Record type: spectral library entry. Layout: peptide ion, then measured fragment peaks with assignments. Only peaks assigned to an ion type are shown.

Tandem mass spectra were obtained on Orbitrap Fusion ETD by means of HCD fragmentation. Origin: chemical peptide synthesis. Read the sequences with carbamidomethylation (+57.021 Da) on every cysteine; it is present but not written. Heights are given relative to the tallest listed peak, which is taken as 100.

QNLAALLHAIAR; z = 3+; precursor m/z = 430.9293
picco 567.341 int. 100 [y5] | picco 284.173 int. 79 [y5++] | picco 110.072 int. 45 [imm H]
picco 680.424 int. 45 [y6] | picco 432.778 int. 42 [y8++] | picco 468.295 int. 33 [y9++]
picco 340.716 int. 27 [y6++] | picco 175.120 int. 26 [y1] | picco 397.258 int. 25 [y7++]
picco 157.135 int. 24 [internal LA-CO] | picco 185.129 int. 23 [internal LA] | picco 593.344 int. 21 [b6-H2O]
picco 424.927 int. 21 [prec-H2O+++] | picco 256.167 int. 19 [internal LAA] | picco 480.261 int. 19 [b5-H2O]
picco 226.084 int. 18 [b2-NH3] | picco 359.245 int. 17 [y3] | picco 793.516 int. 16 [y7]
picco 339.170 int. 14 [b3-NH3] | picco 706.431 int. 13 [b7-H2O] | picco 251.152 int. 7 [internal LH]
picco 935.586 int. 7 [y9] | picco 225.099 int. 7 [b2-H2O] | picco 864.553 int. 7 [y8]
picco 435.273 int. 5 [internal ALLH] | picco 409.222 int. 5 [b4-H2O] | picco 410.210 int. 5 [b4-NH3]
picco 246.157 int. 5 [y2] | picco 481.258 int. 5 [b5-H2O 13C] | picco 101.072 int. 5 [a1]
picco 243.111 int. 4 [b2] | picco 209.105 int. 4 [internal HA]
Estimated confidence: 0.99

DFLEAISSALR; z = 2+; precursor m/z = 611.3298
picco 846.473 int. 100 [y8] | picco 717.430 int. 94 [y7] | picco 235.109 int. 77 [a2]
picco 263.104 int. 76 [b2] | picco 533.308 int. 66 [y5] | picco 646.392 int. 54 [y6]
picco 959.560 int. 35 [y9] | picco 376.189 int. 20 [b3] | picco 243.137 int. 19 [internal LE]
picco 175.120 int. 17 [y1] | picco 341.232 int. 16 [y3-H2O] | picco 446.274 int. 13 [y4]
picco 314.173 int. 13 [internal LEA] | picco 576.269 int. 13 [b5] | picco 120.082 int. 10 [imm F]
picco 271.178 int. 10 [y2-NH3] | picco 215.141 int. 9 [internal LE-CO] | picco 505.233 int. 9 [b4]
picco 828.465 int. 8 [y8-H2O] | picco 359.241 int. 5 [y3] | picco 185.130 int. 5 [internal AI]
picco 233.166 int. 5 [internal FL-CO] | picco 157.109 int. 4 [y1-H2O] | picco 129.114 int. 4 [imm R]
picco 157.134 int. 4 [internal AI-CO] | picco 288.204 int. 4 [y2] | picco 158.093 int. 4 [y1-NH3]
picco 548.274 int. 3 [a5] | picco 112.088 int. 2 [imm R-NH3] | picco 477.237 int. 2 [a4]
picco 261.163 int. 2 [internal FL] | picco 390.207 int. 2 [internal FLE] | picco 348.194 int. 2 [a3]
picco 700.403 int. 2 [y7-NH3] | picco 342.214 int. 1 [y3-NH3] | picco 829.449 int. 1 [y8-NH3]
Estimated confidence: 0.99

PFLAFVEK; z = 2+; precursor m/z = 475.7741
picco 217.135 int. 100 [a2] | picco 706.417 int. 81 [y6] | picco 853.484 int. 64 [y7]
picco 245.130 int. 54 [b2] | picco 593.332 int. 39 [y5] | picco 332.199 int. 30 [internal FLA]
picco 147.114 int. 24 [y1] | picco 120.082 int. 24 [imm F] | picco 522.295 int. 24 [y4]
picco 276.156 int. 22 [y2] | picco 375.226 int. 21 [y3] | picco 258.147 int. 19 [y2-H2O]
picco 129.103 int. 18 [y1-H2O] | picco 358.215 int. 15 [b3] | picco 130.087 int. 11 [y1-NH3]
picco 431.270 int. 10 [internal LAFV] | picco 429.252 int. 9 [b4] | picco 576.320 int. 9 [b5]
picco 318.184 int. 8 [internal AFV] | picco 229.120 int. 7 [internal VE] | picco 479.267 int. 6 [internal FLAF]
picco 261.163 int. 6 [internal FL] | picco 548.325 int. 6 [a5] | picco 219.114 int. 5 [internal AF]
picco 447.226 int. 5 [internal AFVE] | picco 233.167 int. 5 [internal FL-CO] | picco 219.150 int. 3 [internal FV-CO]
picco 376.187 int. 3 [internal FVE] | picco 102.056 int. 3 [imm E] | picco 201.124 int. 3 [internal VE-CO]
picco 247.146 int. 3 [internal FV] | picco 185.129 int. 3 [internal LA] | picco 675.395 int. 2 [b6]
picco 401.255 int. 2 [a4] | picco 157.135 int. 2 [internal LA-CO]
Estimated confidence: 0.99

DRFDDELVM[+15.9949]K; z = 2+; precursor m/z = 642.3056
picco 610.305 int. 100 [prec-CH4SO++] | picco 891.389 int. 52 [b7] | picco 990.458 int. 48 [b8]
picco 778.305 int. 32 [b6] | picco 294.150 int. 28 [y2] | picco 962.463 int. 27 [a8]
picco 230.151 int. 23 [y2-CH4SO] | picco 129.103 int. 21 [y1-H2O] | picco 649.261 int. 19 [b5]
picco 147.114 int. 18 [y1] | picco 552.792 int. 16 [y9-CH4SO++] | picco 584.786 int. 8 [y9++]
picco 863.389 int. 8 [a7] | picco 130.087 int. 7 [y1-NH3] | picco 1137.494 int. 7 [b9]
picco 1073.500 int. 7 [b9-CH4SO] | picco 534.235 int. 7 [b4] | picco 393.218 int. 5 [y3]
picco 329.220 int. 4 [y3-CH4SO] | picco 276.139 int. 4 [y2-H2O] | picco 255.109 int. 4 [b2-NH3]
picco 635.340 int. 4 [y5] | picco 446.197 int. 3 [b7++] | picco 247.112 int. 3 [internal VM[+15.9949]]
picco 389.659 int. 2 [b6++] | picco 571.349 int. 2 [y5-CH4SO] | picco 102.055 int. 2 [imm E]
picco 948.467 int. 2 [y8-CH4SO] | picco 506.299 int. 1 [y4]
Estimated confidence: 0.99